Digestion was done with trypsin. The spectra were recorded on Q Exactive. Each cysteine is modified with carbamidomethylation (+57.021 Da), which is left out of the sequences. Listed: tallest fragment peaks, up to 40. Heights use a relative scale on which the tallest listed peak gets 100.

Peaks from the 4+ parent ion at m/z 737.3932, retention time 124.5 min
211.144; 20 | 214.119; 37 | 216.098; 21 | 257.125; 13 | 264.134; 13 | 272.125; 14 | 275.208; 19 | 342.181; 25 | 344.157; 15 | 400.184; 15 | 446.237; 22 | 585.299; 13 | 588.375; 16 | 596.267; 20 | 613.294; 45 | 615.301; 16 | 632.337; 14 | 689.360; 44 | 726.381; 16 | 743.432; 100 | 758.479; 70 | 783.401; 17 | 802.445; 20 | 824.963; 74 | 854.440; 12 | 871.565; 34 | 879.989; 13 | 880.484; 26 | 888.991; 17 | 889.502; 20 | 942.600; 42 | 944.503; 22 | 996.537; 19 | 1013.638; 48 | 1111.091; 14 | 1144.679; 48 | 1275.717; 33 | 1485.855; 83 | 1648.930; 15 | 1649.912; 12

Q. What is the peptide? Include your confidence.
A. NVQDGVIGATSQQYPLMMAALGIEAIKK
Confidence: confident
Lower-ranked matches: none

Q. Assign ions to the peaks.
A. PL internal at 211.144, b(2) at 214.119, SQ internal at 216.098, QQ internal at 257.125, DGV internal at 272.125, y(2) at 275.208, b(3) at 342.181, SQQ internal at 344.157, VQDG internal at 400.184, a(6) at 585.299, y(5) at 588.375, b(6)-17 at 596.267, b(6) at 613.294, PLMMAA internal at 615.301, b(7) at 726.381, y(14)^2+ at 743.432, y(7) at 758.479, b(8) at 783.401, y(15)^2+ at 824.963, b(9) at 854.440, y(8) at 871.565, y(16)-18^2+ at 879.989, y(16)-17^2+ at 880.484, y(16)^2+ at 888.991, y(9) at 942.600, y(17)-17^2+ at 944.503, y(18)^2+ at 996.537, y(10) at 1013.638, y(21)^2+ at 1111.091, y(11) at 1144.679, y(12) at 1275.717, y(14) at 1485.855, y(15) at 1648.930

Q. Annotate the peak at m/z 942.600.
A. You are looking at y(9) at m/z 942.600, which corresponds to the last 9 residues (ALGIEAIKK), charge 1+.

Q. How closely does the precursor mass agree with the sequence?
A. Taking 737.3911 as the calculated m/z, the error equals +2.8 ppm.